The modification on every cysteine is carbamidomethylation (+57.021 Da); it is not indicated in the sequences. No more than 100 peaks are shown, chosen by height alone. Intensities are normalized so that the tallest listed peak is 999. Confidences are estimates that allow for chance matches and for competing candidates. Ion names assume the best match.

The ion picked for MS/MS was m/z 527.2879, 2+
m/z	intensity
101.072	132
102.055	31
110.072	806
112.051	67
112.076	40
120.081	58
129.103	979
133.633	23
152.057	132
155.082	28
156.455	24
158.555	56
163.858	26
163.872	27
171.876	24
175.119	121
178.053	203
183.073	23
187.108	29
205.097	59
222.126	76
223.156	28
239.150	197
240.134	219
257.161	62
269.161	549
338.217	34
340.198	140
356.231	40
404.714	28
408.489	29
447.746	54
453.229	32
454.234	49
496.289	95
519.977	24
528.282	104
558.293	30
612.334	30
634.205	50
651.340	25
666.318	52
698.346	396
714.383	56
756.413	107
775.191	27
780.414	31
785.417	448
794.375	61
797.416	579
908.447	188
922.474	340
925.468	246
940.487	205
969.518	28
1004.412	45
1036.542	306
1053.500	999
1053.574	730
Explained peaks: 269.161 -> y2 | 340.198 -> y3 | 496.289 -> y5 | 698.346 -> y7 | 797.416 -> y8 | 925.468 -> y9 | 257.161 -> b2 | 356.231 -> b3 | 558.293 -> b5 | 714.383 -> b7 | 785.417 -> b8 | 922.474 -> b9 | 908.447 -> y9-17 | 454.234 -> y9-18^2 | 239.150 -> b2-18 | 240.134 -> b2-17 | 338.217 -> b3-18 | 453.229 -> b9-17^2 | 1053.574 -> parent | 187.108 -> int. VS | 101.072 -> imm Q | 110.072 -> imm H
Sequences that fit:
1. KQVSDGVAHI (prob. 0.99)
Modified residues: none; Formula: C45H76N14O15; Calculated monoisotopic mass: 1052.5615 Da; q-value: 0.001; Organism: Escherichia coli; Observed mass: 1052.561 Da

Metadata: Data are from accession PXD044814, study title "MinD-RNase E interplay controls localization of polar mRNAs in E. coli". The material is from Escherichia coli. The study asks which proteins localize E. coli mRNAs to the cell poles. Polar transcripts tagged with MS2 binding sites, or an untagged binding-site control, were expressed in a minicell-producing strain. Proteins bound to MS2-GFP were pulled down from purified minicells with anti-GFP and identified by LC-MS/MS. Sample details: strain: chi1488 (minicell-producing); material: minicells (cell poles); extract: anti-GFP pull-down of MS2-GFP-bound RNA, on-bead tryptic digest. For digestion, trypsin was used. Run on Q Exactive Plus. The peak lists were processed by MaxQuant, which moves fragments of known charge to their 1+ m/z.